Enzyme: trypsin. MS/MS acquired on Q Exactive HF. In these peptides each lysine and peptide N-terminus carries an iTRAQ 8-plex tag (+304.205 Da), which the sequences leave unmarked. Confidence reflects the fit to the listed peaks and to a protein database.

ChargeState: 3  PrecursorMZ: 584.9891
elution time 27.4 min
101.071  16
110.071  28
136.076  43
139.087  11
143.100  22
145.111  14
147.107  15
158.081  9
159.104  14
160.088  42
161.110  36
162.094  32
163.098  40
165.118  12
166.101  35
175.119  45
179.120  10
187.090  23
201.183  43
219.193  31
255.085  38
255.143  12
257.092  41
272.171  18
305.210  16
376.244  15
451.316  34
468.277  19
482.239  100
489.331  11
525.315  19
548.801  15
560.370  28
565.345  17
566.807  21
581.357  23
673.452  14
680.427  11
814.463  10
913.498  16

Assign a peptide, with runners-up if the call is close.
YIVAAYENPGVPR
Confidence in the match: very strong, 99%

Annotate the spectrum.
136.08	Imm-Y
175.12	y1
255.14	y2-NH3
272.17	y2
305.21	whole tag
468.28	b1
525.32	y5
581.36	b2
680.43	b3